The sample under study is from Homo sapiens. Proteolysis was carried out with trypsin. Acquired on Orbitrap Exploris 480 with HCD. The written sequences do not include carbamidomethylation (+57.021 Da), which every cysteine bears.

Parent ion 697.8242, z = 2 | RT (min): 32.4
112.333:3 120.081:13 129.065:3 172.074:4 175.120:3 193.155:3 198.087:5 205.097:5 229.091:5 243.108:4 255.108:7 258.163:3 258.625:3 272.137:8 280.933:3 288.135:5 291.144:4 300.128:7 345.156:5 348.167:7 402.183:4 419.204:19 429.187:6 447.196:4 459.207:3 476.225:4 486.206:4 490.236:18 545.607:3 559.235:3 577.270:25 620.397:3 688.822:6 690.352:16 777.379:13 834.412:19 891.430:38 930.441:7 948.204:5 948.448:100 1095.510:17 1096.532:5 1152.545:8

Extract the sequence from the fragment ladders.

The precursor ion at m/z 697.8242 carries charge 2+, so its neutral mass is 1393.634 Da.

y-ion series, C-terminus onward, starting at 19.018 (water plus a proton):
y1 175.120: +156.102 = R
y? 490.236: +315.116 = a mass that would fit E + W
y? 577.270: +87.034 = S
y? 690.352: +113.082 = L/I
y? 777.379: +87.027 = S
y? 834.412: +57.033 = G
y? 891.430: +57.018 = G
y? 948.448: +57.018 = G
y? 1095.510: +147.062 = F
y? 1152.545: +57.035 = G
From the last y ion up to MH+: 242.10 = a mass that would fit N + Q

Beginning at a proton (1.007), read the b ions from the N-terminus:
b? 129.065: +128.058 = a mass that would fit Q, or A + G
b? 243.108: +114.043 = tentatively N, or G + G
b? 300.128: +57.020 = G
b? 447.196: +147.068 = F

Together the steps give {128.058}{114.043}GFGGGSLS{315.116}R, with each open stretch written as its mass. Mass does not tell L from I, so L stands for either.

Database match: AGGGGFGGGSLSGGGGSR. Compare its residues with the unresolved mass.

128.058 = AG (calculated 128.059)
114.043 = GG (calculated 114.043)
315.116 = GGGGS (calculated 315.118)
Its calculated mass is 1393.633 Da, and the precursor gives 1393.634.

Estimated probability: 0.99
Fragment ions:
120.081 → F immonium
129.065 → b2
175.120 → y1
205.097 → internal-GF
229.091 → internal-GGGG
243.108 → b4
272.137 → a5
300.128 → b5
419.204 → a6
429.187 → b6-H2O
447.196 → b6
486.206 → b7-H2O
490.236 → y6
577.270 → y7
688.822 → parent-H2O^2+
690.352 → y8
777.379 → y9
834.412 → y10
891.430 → y11
930.441 → y12-H2O
948.448 → y12
1095.510 → y13
1152.545 → y14